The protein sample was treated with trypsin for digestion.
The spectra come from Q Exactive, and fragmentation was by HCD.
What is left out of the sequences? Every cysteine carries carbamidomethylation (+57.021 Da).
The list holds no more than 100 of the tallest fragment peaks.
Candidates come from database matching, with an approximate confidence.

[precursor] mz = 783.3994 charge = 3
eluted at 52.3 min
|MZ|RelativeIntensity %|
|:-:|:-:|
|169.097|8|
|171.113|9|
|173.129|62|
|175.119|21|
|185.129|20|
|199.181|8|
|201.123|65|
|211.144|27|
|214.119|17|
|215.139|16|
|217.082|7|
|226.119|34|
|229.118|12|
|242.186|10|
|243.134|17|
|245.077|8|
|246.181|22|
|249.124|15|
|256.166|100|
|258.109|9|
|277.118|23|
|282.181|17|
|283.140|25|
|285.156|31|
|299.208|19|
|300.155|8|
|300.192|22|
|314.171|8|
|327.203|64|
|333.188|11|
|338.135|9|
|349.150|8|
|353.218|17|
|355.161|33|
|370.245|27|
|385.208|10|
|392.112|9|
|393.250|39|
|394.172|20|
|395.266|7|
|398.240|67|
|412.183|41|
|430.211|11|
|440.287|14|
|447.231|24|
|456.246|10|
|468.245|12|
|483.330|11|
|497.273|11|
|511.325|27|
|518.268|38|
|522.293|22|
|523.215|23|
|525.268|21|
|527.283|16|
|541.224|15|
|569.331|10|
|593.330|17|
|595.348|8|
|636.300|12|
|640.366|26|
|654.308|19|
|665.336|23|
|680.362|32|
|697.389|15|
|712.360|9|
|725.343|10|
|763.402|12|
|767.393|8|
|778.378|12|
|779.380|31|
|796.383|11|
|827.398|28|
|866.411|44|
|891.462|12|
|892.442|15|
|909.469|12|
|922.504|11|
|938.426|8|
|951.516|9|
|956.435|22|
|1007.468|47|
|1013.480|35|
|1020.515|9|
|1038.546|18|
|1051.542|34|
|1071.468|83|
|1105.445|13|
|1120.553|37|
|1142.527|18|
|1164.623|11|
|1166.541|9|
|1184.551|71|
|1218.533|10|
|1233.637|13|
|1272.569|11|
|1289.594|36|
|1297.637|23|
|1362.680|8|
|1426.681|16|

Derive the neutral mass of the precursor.
2347.176 Da, from (m/z − 1.00728) × 3.

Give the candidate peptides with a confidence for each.
AALAALEGPQEIIDEM[Oxidation]SAEFVK
Chance of being right: 99%
Other possibilities: none

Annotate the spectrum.
y2	246.181
b3	256.166
GPQ internal	283.140
a4	299.208
LEG internal	300.155
ALE internal	314.171
b4	327.203
PQE internal	355.161
a5	370.245
AALE internal	385.208
DEM[Oxidation] internal	392.112
y3	393.250
b5	398.240
EGPQ internal	412.183
PQEI internal	468.245
a6	483.330
b6	511.325
y4	522.293
y5	593.330
b7	640.366
y6	680.362
b8	697.389
y7-CH4SO	763.402
y7	827.398
y8-CH4SO	892.442
b10	922.504
y8-H2O	938.426
y8	956.435
y9-CH4SO	1007.468
b11	1051.542
y9	1071.468
y10-CH4SO	1120.553
b12	1164.623
y10-H2O	1166.541
y10	1184.551
y11-CH4SO	1233.637
y11	1297.637
y12-CH4SO	1362.680
y12	1426.681
Probable second peptide in the scan: TVVWNGPM[Oxidation]GVFEFSNFANGTR, charge 3, m/z 782.71; its peaks: y1 175.119, b2 201.123, b3 300.192, y3 333.188, y4 447.231, y5 518.268, y6 665.336, y7 779.380, y8 866.411, y9 1013.480, y10 1142.527, y11 1289.594